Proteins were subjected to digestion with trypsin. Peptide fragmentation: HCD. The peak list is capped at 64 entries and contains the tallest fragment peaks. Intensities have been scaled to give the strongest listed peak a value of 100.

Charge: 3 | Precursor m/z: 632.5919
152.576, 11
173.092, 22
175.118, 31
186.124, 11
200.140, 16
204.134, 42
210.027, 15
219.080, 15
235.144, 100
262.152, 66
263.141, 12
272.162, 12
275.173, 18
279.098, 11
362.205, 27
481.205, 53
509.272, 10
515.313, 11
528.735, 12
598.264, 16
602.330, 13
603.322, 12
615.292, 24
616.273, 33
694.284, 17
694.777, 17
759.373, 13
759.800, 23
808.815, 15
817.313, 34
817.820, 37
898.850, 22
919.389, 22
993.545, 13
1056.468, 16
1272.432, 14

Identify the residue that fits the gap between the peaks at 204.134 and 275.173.
Gap of 71.039 observed, consistent with residue mass 71.037 for alanine (A).

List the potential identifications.
VYDMSEDHC[+57.0215]SYFSAGK
Est. probability: 99%
Other possibilities: none found

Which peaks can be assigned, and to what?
{"y2": 204.134, "y3": 275.173, "y4": 362.205, "y5": 509.272, "y7": 759.373, "y8": 919.389, "y9": 1056.468, "y9++": 528.735, "y12++": 694.284, "y13++": 759.800, "y14++": 817.313, "y15++": 898.850, "b2": 263.141, "y2-H2O": 186.124, "y4-NH3++": 173.092, "y14-NH3++": 808.815, "a2": 235.144, "internal MS": 219.080, "internal YD": 279.098, "y14++ isotope": 817.820}

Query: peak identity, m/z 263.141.
m/z 263.141 is labelled b2, which refers to the first 2 residues (VY), charge 1+.

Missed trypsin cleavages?
None present.

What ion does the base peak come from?
m/z 235.144 is due to a2, that is, the first 2 residues (VY), charge 1+, minus CO.